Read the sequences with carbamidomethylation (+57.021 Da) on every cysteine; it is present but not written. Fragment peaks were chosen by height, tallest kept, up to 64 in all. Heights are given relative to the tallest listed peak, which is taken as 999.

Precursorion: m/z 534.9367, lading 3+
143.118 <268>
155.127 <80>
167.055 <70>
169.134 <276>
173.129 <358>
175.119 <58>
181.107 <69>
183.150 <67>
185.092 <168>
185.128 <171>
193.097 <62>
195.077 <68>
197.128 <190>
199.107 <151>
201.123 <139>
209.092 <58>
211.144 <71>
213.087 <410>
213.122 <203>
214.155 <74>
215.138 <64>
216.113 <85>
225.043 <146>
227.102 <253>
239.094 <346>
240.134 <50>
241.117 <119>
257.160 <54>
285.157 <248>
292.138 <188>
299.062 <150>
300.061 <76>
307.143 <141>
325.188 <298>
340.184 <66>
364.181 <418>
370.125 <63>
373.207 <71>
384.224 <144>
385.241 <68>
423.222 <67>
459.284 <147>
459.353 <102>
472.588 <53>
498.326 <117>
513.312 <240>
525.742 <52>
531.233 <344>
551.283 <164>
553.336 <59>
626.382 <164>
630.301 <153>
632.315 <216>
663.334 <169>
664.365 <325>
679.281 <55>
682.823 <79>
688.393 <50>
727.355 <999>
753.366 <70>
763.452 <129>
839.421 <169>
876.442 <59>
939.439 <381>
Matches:
- LPQ[Deamidated]PVQPDPVSHCK	high
PTMs: deamidation on Q3
Chemical formula: C70H111N19O22S
Theoretical neutral mass: 1601.7872 Da
Error: +0.7 ppm
Intensity explained: 37%
Source protein: Integrin beta-1 (ITGB1, P05556)
Position in protein: 679-692
Protein's organism: Homo sapiens
Precursor neutral mass: 1601.788 Da
Residues whose order the peaks leave open: L1-P2, P4-Q6, P7-D8, S11-H12, C13-K14
Explained peaks:
- 183.150: a2
- 211.144: b2
- 307.143: y2
- 325.188: internal-PVQ
- 340.184: b3
- 364.181: y6^2
- 423.222: internal-PQ[Deamidated]PV
- 525.742: y9-NH3^2
- 531.233: y4
- 551.283: internal-PQ[Deamidated]PVQ
- 630.301: y5
- 632.315: y11^2
- 664.365: b6
- 727.355: y6
- 876.442: b8
- 939.439: y8

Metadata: The sample was obtained from Homo sapiens. SILAC arginine labelling, urea lysis, 1:1 mixing, Lys-C and trypsin digestion, HILIC peptide fractionation, nano reversed-phase C18 50 cm column LC-MS/MS on a Q Exactive, Top10 data-dependent acquisition. Experimental condition: strain: U2OS; material: whole cell lysate; method: SILAC (light vs heavy arginine), Q Exactive Top10 DDA. The protein sample was treated with trypsin for digestion. Peptide fragmentation: HCD.